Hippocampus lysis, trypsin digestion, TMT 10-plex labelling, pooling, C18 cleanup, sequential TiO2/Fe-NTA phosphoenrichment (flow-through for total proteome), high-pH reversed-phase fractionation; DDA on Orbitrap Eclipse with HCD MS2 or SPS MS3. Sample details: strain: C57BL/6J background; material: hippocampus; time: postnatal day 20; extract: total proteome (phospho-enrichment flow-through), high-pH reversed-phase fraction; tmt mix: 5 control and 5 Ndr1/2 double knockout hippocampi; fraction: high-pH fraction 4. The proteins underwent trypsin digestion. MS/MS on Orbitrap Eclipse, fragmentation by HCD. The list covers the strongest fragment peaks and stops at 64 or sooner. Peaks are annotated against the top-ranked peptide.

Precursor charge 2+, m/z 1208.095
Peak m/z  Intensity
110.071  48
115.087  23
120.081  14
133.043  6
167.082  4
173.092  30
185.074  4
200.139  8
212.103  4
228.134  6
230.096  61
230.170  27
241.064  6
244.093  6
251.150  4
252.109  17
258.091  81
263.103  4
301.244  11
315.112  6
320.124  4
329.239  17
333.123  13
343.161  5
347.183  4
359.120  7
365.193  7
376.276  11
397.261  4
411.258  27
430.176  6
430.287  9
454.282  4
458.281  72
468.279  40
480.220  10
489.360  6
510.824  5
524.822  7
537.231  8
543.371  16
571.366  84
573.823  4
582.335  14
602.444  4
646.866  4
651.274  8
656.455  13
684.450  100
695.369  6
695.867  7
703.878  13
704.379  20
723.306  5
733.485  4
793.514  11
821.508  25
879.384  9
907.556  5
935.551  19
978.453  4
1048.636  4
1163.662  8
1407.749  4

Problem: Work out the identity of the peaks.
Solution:
- 110.071: immonium H
- 120.081: immonium F
- 133.043: immonium C(cam)
- 173.092: y(2)
- 200.139: int NI-CO
- 228.134: int NI
- 230.096: int PC(+57.02)-CO
- 230.170: whole tag
- 244.093: int DQ
- 251.150: int LH
- 252.109: int HN
- 258.091: int PC(+57.02)
- 263.103: int DF
- 301.244: a(1)
- 315.112: y(3)-H2O
- 320.124: int FDG
- 329.239: b(1)
- 333.123: y(3)
- 343.161: int NID
- 359.120: int DQD
- 365.193: int LHN
- 430.176: y(4)
- 430.287: a(2)
- 458.281: b(2)
- 480.220: int HNID
- 543.371: a(3)
- 571.366: b(3)
- 656.455: a(4)
- 684.450: b(4)
- 695.369: b(10)-NH3^2
- 695.867: b(10)-NH3^2+i
- 703.878: b(10)^2
- 704.379: b(10)^2+i
- 793.514: a(5)
- 821.508: b(5)
- 907.556: a(6)
- 935.551: b(6)
- 1048.636: b(7)
- 1163.662: b(8)

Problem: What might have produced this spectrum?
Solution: (+229.16)-VELLHNIDQDFFDGLPC(+57.02)PG
Match confidence: secure, 99%

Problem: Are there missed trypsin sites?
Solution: Zero.

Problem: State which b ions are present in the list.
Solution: b1, b2, b3, b4, b5, b6, b7, b8 and b10.